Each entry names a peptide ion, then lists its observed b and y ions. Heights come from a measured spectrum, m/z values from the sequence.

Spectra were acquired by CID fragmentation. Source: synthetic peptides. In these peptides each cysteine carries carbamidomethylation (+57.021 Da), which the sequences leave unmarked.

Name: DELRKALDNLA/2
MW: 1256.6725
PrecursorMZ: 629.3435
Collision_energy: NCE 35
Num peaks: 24
203.139 3 y2
245.077 26 b2
317.182 6 y3
357.201 3 b6^2
358.161 18 b3
413.743 5 b7^2
432.209 17 y4
450.767 4 y8^2
471.256 43 b8^2
507.309 100 y9^2
514.262 25 b4
528.278 36 b9^2
545.293 10 y5
571.830 91 y10^2
584.820 91 b10^2
616.330 3 y6
642.357 17 b5
713.394 18 b6
744.425 9 y7
826.478 53 b7
900.526 26 y8
941.505 69 b8
1013.610 10 y9
1055.548 12 b9

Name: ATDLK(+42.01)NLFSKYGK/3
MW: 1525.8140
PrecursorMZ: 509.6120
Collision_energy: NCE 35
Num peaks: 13
173.092 5 b2
288.119 2 b3
365.200 2 y6^2
401.203 2 b4
478.764 6 y8^2
563.816 17 y9^2
571.309 1 b5
582.325 2 y5
620.358 13 y10^2
677.872 100 y11^2
685.352 1 b6
728.396 13 y12^2
729.393 2 y6

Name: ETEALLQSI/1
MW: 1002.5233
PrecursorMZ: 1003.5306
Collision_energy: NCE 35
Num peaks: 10
347.193 5 y3
431.177 4 b4
460.277 13 y4
544.261 37 b5
573.361 10 y5
644.398 12 y6
657.345 100 b6
773.440 9 y7
785.404 90 b7
872.436 87 b8

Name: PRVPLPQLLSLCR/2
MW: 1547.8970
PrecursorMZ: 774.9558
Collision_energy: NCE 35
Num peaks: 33
254.161 22 b2
330.713 6 b6^2
335.150 2 y2
353.230 10 b3
381.221 2 y6^2
394.742 4 b7^2
445.250 3 y7^2
448.234 5 y3
450.282 2 b4
451.285 5 b8^2
493.776 8 y8^2
507.827 3 b9^2
535.266 18 y4
550.318 3 y9^2
551.343 5 b10^2
563.366 24 b5
598.845 5 y10^2
648.350 12 y5
660.419 8 b6
687.900 8 b12^2
726.429 20 y12^2
761.434 9 y6
788.478 7 b7
889.492 2 y7
901.562 11 b8
986.545 53 y8
1014.646 17 b9
1099.629 6 y9
1101.678 5 b10
1196.682 100 y10
1214.762 11 b11
1295.750 35 y11
1374.793 8 b12

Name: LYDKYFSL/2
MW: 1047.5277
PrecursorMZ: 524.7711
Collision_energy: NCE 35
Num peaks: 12
219.134 10 y2
277.155 24 b2
366.202 3 y3
392.182 6 b3
459.224 13 b7^2
468.229 3 y7^2
657.361 6 y5
683.340 3 b5
772.388 100 y6
830.408 18 b6
917.440 15 b7
935.451 11 y7

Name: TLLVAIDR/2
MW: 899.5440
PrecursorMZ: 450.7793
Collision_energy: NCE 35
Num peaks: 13
175.119 2 y1
215.139 40 b2
290.146 4 y2
328.223 27 b3
343.713 9 y6^2
400.255 2 y7^2
403.230 15 y3
427.292 26 b4
474.267 50 y4
498.329 9 b5
573.336 51 y5
611.413 3 b6
686.420 100 y6

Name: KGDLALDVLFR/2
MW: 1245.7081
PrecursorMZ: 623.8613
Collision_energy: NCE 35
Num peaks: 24
186.124 2 b2
299.682 2 b6^2
301.151 21 b3
322.187 12 y2
357.195 4 b7^2
414.235 13 b4
435.271 18 y3
473.790 1 y8^2
485.272 17 b5
531.303 1 y9^2
534.340 100 y4
536.805 2 b10^2
559.814 1 y10^2
598.356 20 b6
649.367 62 y5
713.383 53 b7
762.451 89 y6
812.451 10 b8
833.488 97 y7
925.535 14 b9
946.572 53 y8
1061.599 23 y9
1072.604 11 b10
1118.620 82 y10

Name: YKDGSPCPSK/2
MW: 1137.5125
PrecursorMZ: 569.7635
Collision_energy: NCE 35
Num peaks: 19
234.145 1 y2
292.166 23 b2
324.653 1 b6^2
331.198 11 y3
407.193 13 b3
453.195 3 b8^2
488.232 16 y9^2
491.228 14 y4
496.711 3 b9^2
551.246 37 b5
588.281 29 y5
648.299 3 b6
675.313 8 y6
732.334 24 y7
808.329 8 b7
847.361 100 y8
905.382 2 b8
975.456 2 y9
992.414 5 b9

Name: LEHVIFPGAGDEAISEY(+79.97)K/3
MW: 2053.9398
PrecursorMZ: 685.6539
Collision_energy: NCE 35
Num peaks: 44
240.134 1 b4^2
243.134 2 b2
260.096 1 y3^2
296.676 2 b5^2
370.211 1 b6^2
380.193 1 b3
390.142 7 y2
418.737 1 b7^2
447.248 8 b8^2
460.194 7 y7^2
479.261 2 b4
482.766 7 b9^2
511.277 8 b10^2
517.708 4 y8^2
519.185 13 y3
546.218 5 y9^2
568.790 10 b11^2
581.737 2 y10^2
592.345 9 b5
606.217 53 y4
610.248 8 y11^2
633.312 20 b12^2
658.774 34 y12^2
668.830 60 b13^2
719.301 23 y5
725.372 100 b14^2
732.308 13 y13^2
739.414 14 b6
768.888 23 b15^2
788.850 2 y14^2
790.338 18 y6
833.410 13 b16^2
836.466 2 b7
838.384 2 y15^2
893.488 3 b8
906.914 6 y16^2
919.381 7 y7
954.924 6 b17^2
964.525 4 b9
971.435 5 y17^2
1021.547 2 b10
1034.408 3 y8
1091.429 4 y9
1136.573 2 b11

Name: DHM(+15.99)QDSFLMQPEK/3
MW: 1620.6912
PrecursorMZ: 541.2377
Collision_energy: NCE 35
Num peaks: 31
187.108 1 y3^2
251.137 3 y4^2
253.093 2 b2
276.155 2 y2
316.657 14 y5^2
322.111 3 b5^2
365.627 13 b6^2
373.208 62 y3
400.129 2 b3
439.161 38 b7^2
446.733 16 y7^2
490.250 4 y8^2
495.703 100 b8^2
501.267 31 y4
528.187 4 b4
547.763 2 y9^2
561.223 20 b9^2
611.792 2 y10^2
625.252 47 b10^2
632.307 89 y5
643.214 3 b5
673.779 4 b11^2
685.310 1 y11^2
730.246 12 b6
738.300 34 b12^2
745.391 46 y6
753.839 2 y12^2
877.315 22 b7
892.460 8 y7
990.399 9 b8
1249.498 1 b10

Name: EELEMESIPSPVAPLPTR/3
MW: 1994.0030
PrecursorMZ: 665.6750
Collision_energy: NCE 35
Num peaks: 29
243.655 4 y4^2
259.092 1 b2
292.182 7 y5^2
327.700 6 y6^2
372.177 1 b3
373.219 4 y3
425.761 39 y8^2
469.277 2 y9^2
486.303 2 y4
501.219 2 b4
517.803 100 y10^2
574.345 11 y11^2
583.356 27 y5
617.861 12 y12^2
632.260 2 b5
654.393 50 y6
682.383 16 y13^2
747.903 31 y14^2
753.462 3 y7
761.302 5 b6
812.424 10 y15^2
848.334 8 b7
850.515 16 y8
868.966 4 y16^2
933.487 3 y17^2
937.547 3 y9
961.418 38 b8
1034.599 19 y10
1145.503 3 b10

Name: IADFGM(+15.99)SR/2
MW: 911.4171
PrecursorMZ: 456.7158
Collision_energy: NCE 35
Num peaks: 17
175.119 6 y1
185.128 35 b2
233.608 4 y4^2
262.151 5 y2
300.155 23 b3
307.142 3 y5^2
364.655 15 y6^2
400.174 13 y7^2
409.186 5 y3
447.224 99 b4
466.208 38 y4
504.245 3 b5
613.276 31 y5
651.281 4 b6
728.303 100 y6
738.313 3 b7
799.340 18 y7